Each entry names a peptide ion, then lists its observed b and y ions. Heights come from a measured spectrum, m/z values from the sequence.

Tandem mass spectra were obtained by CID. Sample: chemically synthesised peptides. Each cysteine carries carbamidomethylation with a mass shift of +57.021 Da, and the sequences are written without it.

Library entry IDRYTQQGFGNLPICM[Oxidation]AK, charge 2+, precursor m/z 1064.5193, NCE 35
[365.185,4%] y3
[385.219,3%] b3
[510.254,1%] y9++
[525.216,11%] y4
[548.283,2%] b4
[555.272,1%] b9++
[583.788,1%] y10++
[612.299,1%] y11++
[638.300,2%] y5
[640.805,2%] b11++
[649.330,9%] b5
[676.328,1%] y12++
[697.347,3%] b12++
[735.353,47%] y6
[740.358,1%] y13++
[745.873,1%] b13++
[777.389,14%] b6
[802.415,2%] b14++
[848.437,12%] y7
[882.430,3%] b15++
[905.448,24%] b7
[950.464,83%] y16++
[962.469,18%] b8
[962.480,18%] y8
[991.467,7%] b17++
[1007.977,2%] y17++
[1019.501,32%] y9
[1109.537,27%] b9
[1166.559,18%] b10
[1166.570,18%] y10
[1223.591,16%] y11
[1280.602,22%] b11
[1351.650,5%] y12
[1393.686,100%] b12
[1479.708,2%] y13
[1490.739,3%] b13
[1580.756,3%] y14
[1603.823,29%] b14
[1743.819,4%] y15
[1763.853,6%] b15
[1899.920,1%] y16
[1910.889,2%] b16
[1981.926,1%] b17

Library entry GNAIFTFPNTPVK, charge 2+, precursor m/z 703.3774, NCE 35
[243.109,13%] b3
[246.181,1%] y2
[328.192,9%] y6++
[343.234,11%] y3
[356.193,17%] b4
[401.727,1%] y7++
[444.282,2%] y4
[452.250,1%] y8++
[503.261,12%] b5
[525.785,2%] y9++
[558.325,2%] y5
[582.327,5%] y10++
[604.309,14%] b6
[617.845,4%] y11++
[655.377,84%] y6
[674.867,2%] y12++
[751.377,15%] b7
[802.446,49%] y7
[848.430,1%] b8
[903.493,65%] y8
[962.473,2%] b9
[1050.562,100%] y9
[1063.521,9%] b10
[1160.573,1%] b11
[1163.646,10%] y10
[1234.683,1%] y11
[1259.642,3%] b12

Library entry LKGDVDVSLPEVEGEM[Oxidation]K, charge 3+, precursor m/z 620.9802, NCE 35
[212.099,1%] y3++
[240.610,1%] y4++
[242.186,1%] b2
[257.155,1%] b5++
[294.148,2%] y2
[299.208,1%] b3
[314.669,1%] b6++
[354.665,2%] y6++
[364.203,1%] b7++
[407.719,2%] b8++
[414.235,1%] b4
[419.187,1%] y7++
[423.191,1%] y3
[464.261,8%] b9++
[467.713,100%] y8++
[480.212,13%] y4
[512.787,2%] b10++
[513.303,2%] b5
[524.255,8%] y9++
[567.771,5%] y10++
[577.309,7%] b11++
[609.255,15%] y5
[617.305,1%] y11++
[628.330,2%] b6
[674.819,1%] y12++
[691.364,11%] b13++
[708.323,7%] y6
[719.875,1%] b14++
[724.353,1%] y13++
[727.398,5%] b7
[784.396,2%] b15++
[810.377,9%] y15++
[814.430,10%] b8
[837.366,4%] y7
[857.914,5%] b16++
[874.425,1%] y16++
[927.515,50%] b9
[934.419,56%] y8
[1024.567,1%] b10
[1047.503,1%] y9
[1134.535,1%] y10
[1153.610,1%] b11
[1233.603,1%] y11

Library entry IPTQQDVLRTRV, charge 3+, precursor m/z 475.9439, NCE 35
[211.144,5%] b2
[266.172,1%] y4++
[274.187,1%] y2
[312.192,1%] b3
[322.714,2%] y5++
[372.248,30%] y6++
[375.235,1%] y3
[429.761,2%] y7++
[493.791,15%] y8++
[526.298,1%] b9++
[531.336,1%] y4
[557.820,24%] y9++
[568.309,1%] b5
[576.822,1%] b10++
[608.344,81%] y10++
[644.420,1%] y5
[656.870,100%] y11++
[683.336,5%] b6
[743.489,1%] y6
[782.404,1%] b7
[858.516,1%] y7
[895.488,1%] b8
[986.574,1%] y8

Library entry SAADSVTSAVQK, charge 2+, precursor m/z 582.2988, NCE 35
[230.114,2%] b3
[275.171,4%] y2
[317.182,1%] y6++
[345.140,9%] b4
[374.240,5%] y3
[410.232,2%] y8++
[432.173,6%] b5
[445.277,25%] y4
[467.746,2%] y9++
[503.264,19%] y10++
[531.241,33%] b6
[532.309,32%] y5
[538.783,5%] y11++
[632.289,8%] b7
[633.357,100%] y6
[719.321,6%] b8
[732.425,13%] y7
[790.358,3%] b9
[819.457,15%] y8
[889.426,10%] b10
[934.484,8%] y9
[1005.521,7%] y10
[1017.485,18%] b11

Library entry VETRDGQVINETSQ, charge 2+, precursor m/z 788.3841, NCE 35
[229.118,1%] b2
[234.108,5%] y2
[330.166,1%] b3
[335.156,10%] y3
[443.225,1%] b8++
[464.199,4%] y4
[486.267,13%] b4
[499.767,1%] b9++
[578.242,38%] y5
[601.294,17%] b5
[621.310,2%] b11++
[623.805,2%] y11++
[658.315,7%] b6
[671.833,11%] b12++
[674.329,29%] y12++
[691.326,29%] y6
[715.350,70%] b13++
[738.850,5%] y13++
[885.442,48%] b8
[918.453,2%] y8
[975.474,7%] y9
[998.527,100%] b9
[1090.501,14%] y10
[1112.569,17%] b10
[1241.612,31%] b11
[1246.602,2%] y11
[1342.660,24%] b12
[1347.650,2%] y12
[1429.692,22%] b13

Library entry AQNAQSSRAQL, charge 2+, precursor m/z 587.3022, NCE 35
[200.103,11%] b2
[260.160,3%] y2
[314.146,6%] b3
[331.185,6%] y6++
[331.198,6%] y3
[385.183,10%] b4
[422.207,3%] b8++
[457.726,6%] b9++
[487.299,10%] y4
[513.242,35%] b5
[521.755,100%] b10++
[551.784,2%] y10++
[574.331,8%] y5
[600.274,2%] b6
[661.363,22%] y6
[687.306,1%] b7
[789.421,15%] y7
[843.407,17%] b8
[860.458,6%] y8
[914.444,12%] b9
[974.501,19%] y9
[1042.502,1%] b10

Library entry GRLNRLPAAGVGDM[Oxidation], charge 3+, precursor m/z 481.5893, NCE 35
[166.053,8%] y1
[214.130,1%] b2
[221.132,1%] b4++
[281.080,5%] y2
[299.183,1%] b5++
[327.214,1%] b3
[338.102,14%] y3
[355.725,2%] b6++
[404.251,1%] b7++
[437.170,2%] y4
[439.770,18%] b8++
[441.257,2%] b4
[475.288,8%] b9++
[494.192,2%] y5
[503.799,10%] b10++
[553.333,100%] b11++
[565.229,4%] y6
[581.844,19%] b12++
[597.358,1%] b5
[615.319,1%] y12++
[636.266,1%] y7
[639.357,64%] b13++
[693.370,1%] y13++
[733.319,1%] y8
[846.403,1%] y9

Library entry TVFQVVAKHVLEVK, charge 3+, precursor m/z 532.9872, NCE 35
[188.116,1%] y3++
[201.123,4%] b2
[246.181,6%] y2
[294.192,1%] y5++
[348.192,1%] b3
[362.721,1%] y6++
[375.224,1%] y3
[426.769,1%] y7++
[437.263,1%] b8++
[462.287,1%] y8++
[476.250,5%] b4
[488.308,2%] y4
[505.793,1%] b9++
[511.821,4%] y9++
[555.327,1%] b10++
[561.356,9%] y10++
[575.319,1%] b5
[587.376,1%] y5
[625.385,5%] y11++
[674.387,1%] b6
[676.390,23%] b12++
[698.919,100%] y12++
[724.435,2%] y6
[725.924,2%] b13++
[745.424,1%] b7
[748.453,1%] y13++
[852.530,1%] y7
[873.519,1%] b8
[923.567,1%] y8
[1010.578,1%] b9
[1022.636,1%] y9
[1121.704,1%] y10

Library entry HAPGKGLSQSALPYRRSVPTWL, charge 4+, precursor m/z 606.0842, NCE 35
[182.092,1%] b4++
[183.436,1%] b6+++
[209.103,9%] b2
[221.131,1%] b7+++
[246.140,1%] b5++
[274.651,1%] b6++
[292.828,1%] b9+++
[318.181,1%] y2
[331.193,1%] b7++
[345.517,1%] b11+++
[363.178,1%] b4
[383.212,1%] b12+++
[393.221,1%] y9+++
[419.229,1%] y3
[425.572,1%] y10+++
[438.738,1%] b9++
[463.266,1%] y11+++
[469.917,1%] b14+++
[482.254,1%] b10++
[491.272,1%] b5
[516.282,1%] y4
[517.773,1%] b11++
[548.294,1%] b6
[574.315,2%] b12++
[589.327,1%] y9++
[615.350,1%] y5
[625.348,1%] y16+++
[636.018,1%] b18+++
[637.854,2%] y10++
[644.355,1%] y17+++
[661.378,1%] b7
[668.369,1%] b19+++
[687.053,5%] y18+++
[702.052,2%] b20+++
[702.382,2%] y6
[706.060,3%] y19+++
[729.914,4%] y12++
[738.411,100%] y20+++
[748.410,1%] b8
[762.090,17%] y21+++
[764.078,4%] b21+++
[773.430,12%] y13++
[782.423,1%] b15++
[837.460,8%] y14++
[858.483,1%] y7
[860.474,1%] b16++
[876.469,1%] b9
[880.976,20%] y15++
[937.518,3%] y16++
[953.524,1%] b18++
[963.501,1%] b10
[966.029,17%] y17++
[1014.584,1%] y8
[1030.076,1%] y18++
[1034.538,1%] b11
[1058.587,3%] y19++
[1107.113,1%] y20++
[1145.614,1%] b21++
[1147.622,1%] b12
[1177.648,1%] y9

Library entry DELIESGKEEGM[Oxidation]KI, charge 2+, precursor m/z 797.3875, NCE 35
[245.077,31%] b2
[260.197,9%] y2
[358.161,78%] b3
[407.232,3%] y3
[425.721,1%] y7++
[454.231,2%] y8++
[464.254,22%] y4
[471.245,26%] b4
[497.747,5%] y9++
[501.243,1%] b9++
[562.269,9%] y10++
[565.764,1%] b10++
[593.296,17%] y5
[594.275,7%] b11++
[600.288,20%] b5
[618.811,41%] y11++
[667.793,2%] b12++
[675.353,59%] y12++
[687.320,15%] b6
[722.339,28%] y6
[731.840,8%] b13++
[739.874,71%] y13++
[744.341,6%] b7
[850.434,9%] y7
[872.436,4%] b8
[907.455,41%] y8
[994.487,100%] y9
[1001.479,22%] b9
[1123.530,100%] y10
[1130.521,38%] b10
[1187.543,7%] b11
[1236.614,32%] y11
[1334.578,29%] b12
[1349.698,4%] y12
[1462.673,1%] b13

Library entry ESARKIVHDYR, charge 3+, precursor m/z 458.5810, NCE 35
[175.119,3%] y1
[217.082,1%] b2
[222.614,1%] b4++
[227.108,1%] y3++
[286.661,1%] b5++
[288.119,1%] b3
[295.638,23%] y4++
[338.182,100%] y2
[343.203,3%] b6++
[345.172,8%] y5++
[392.737,3%] b7++
[401.714,4%] y6++
[444.220,8%] b4
[461.267,1%] b8++
[465.761,1%] y7++
[518.780,96%] b9++
[543.812,1%] y8++
[572.315,5%] b5
[579.331,4%] y9++
[590.268,19%] y4
[600.312,5%] b10++
[622.847,4%] y10++
[685.399,3%] b6
[689.337,7%] y5
[784.468,6%] b7
[802.421,1%] y6
[921.526,1%] b8
[930.516,1%] y7
[1036.553,1%] b9

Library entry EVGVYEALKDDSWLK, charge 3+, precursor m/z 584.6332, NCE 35
[229.118,1%] b2
[260.197,1%] y2
[267.158,1%] y4++
[286.140,1%] b3
[324.671,1%] y5++
[382.185,1%] y6++
[385.208,1%] b4
[446.232,2%] y7++
[446.276,2%] y3
[495.269,1%] b9++
[502.774,1%] y8++
[533.308,1%] y4
[538.293,2%] y9++
[548.271,1%] b5
[552.782,1%] b10++
[602.814,6%] y10++
[648.335,1%] y5
[653.812,1%] b12++
[684.346,100%] y11++
[733.880,1%] y12++
[746.851,1%] b13++
[748.351,1%] b7
[762.391,18%] y13++
[763.362,3%] y6
[803.393,1%] b14++
[811.925,1%] y14++
[861.435,1%] b8
[891.457,1%] y7
[989.530,1%] b9
[1004.541,1%] y8
[1075.578,1%] y9
[1204.621,1%] y10

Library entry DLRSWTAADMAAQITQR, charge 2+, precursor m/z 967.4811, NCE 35
[303.178,1%] y2
[385.219,1%] b3
[404.225,1%] y3
[451.230,1%] b8++
[472.251,1%] b4
[508.743,1%] b9++
[517.258,1%] y9++
[517.309,1%] y4
[552.777,1%] y10++
[574.264,1%] b10++
[588.296,1%] y11++
[609.782,1%] b11++
[638.819,1%] y12++
[645.301,1%] b12++
[645.368,1%] y5
[658.331,1%] b5
[709.330,1%] b13++
[716.405,2%] y6
[759.378,1%] b6
[765.872,1%] b14++
[775.375,1%] y14++
[787.442,2%] y7
[816.396,1%] b15++
[830.416,1%] b7
[853.426,3%] y15++
[880.425,1%] b16++
[901.453,13%] b8
[909.968,100%] y16++
[918.483,28%] y8
[1016.480,20%] b9
[1033.510,3%] y9
[1104.547,3%] y10
[1147.520,1%] b10
[1175.584,3%] y11
[1218.557,1%] b11
[1276.631,3%] y12
[1289.594,1%] b12
[1417.653,1%] b13
[1462.711,1%] y13
[1530.737,1%] b14
[1549.743,3%] y14
[1631.785,1%] b15
[1705.844,1%] y15
[1759.843,1%] b16